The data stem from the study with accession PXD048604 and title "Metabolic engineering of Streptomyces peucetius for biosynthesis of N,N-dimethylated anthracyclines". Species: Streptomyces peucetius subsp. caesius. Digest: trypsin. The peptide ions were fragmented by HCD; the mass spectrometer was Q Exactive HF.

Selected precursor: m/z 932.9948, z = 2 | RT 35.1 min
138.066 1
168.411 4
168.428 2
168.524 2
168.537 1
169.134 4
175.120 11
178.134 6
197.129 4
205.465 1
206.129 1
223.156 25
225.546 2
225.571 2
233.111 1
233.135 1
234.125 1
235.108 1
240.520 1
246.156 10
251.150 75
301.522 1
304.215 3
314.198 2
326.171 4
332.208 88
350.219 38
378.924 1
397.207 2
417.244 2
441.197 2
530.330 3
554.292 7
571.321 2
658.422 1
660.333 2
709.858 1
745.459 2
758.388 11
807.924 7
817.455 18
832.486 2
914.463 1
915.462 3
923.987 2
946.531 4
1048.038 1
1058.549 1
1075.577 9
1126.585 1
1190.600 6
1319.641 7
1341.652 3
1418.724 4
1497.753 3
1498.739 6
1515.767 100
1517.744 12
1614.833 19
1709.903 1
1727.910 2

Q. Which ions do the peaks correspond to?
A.
169.134: internal-VP-CO
175.120: y1
197.129: internal-VP
223.156: a2
233.135: b2-H2O
251.150: b2
326.171: internal-PVE
332.208: b3-H2O
350.219: b3
417.244: y3
441.197: internal-PVED
530.330: y4
658.422: y5
660.333: y11^2+
709.858: y12^2+
745.459: y6
758.388: y13^2+
807.924: y14^2+
832.486: y7
923.987: precursor-H2O^2+
946.531: y8
1058.549: y9-NH3
1075.577: y9
1190.600: y10
1319.641: y11
1418.724: y12
1497.753: y13-H2O
1498.739: y13-NH3
1515.767: y13
1614.833: y14
1709.903: y15-H2O
1727.910: y15

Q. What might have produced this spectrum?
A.
* HLVPVEDENSSKLLER - high

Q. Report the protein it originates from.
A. Dihydrolipoyl dehydrogenase (lpdA, A0ABY6I409), residues 206 to 221.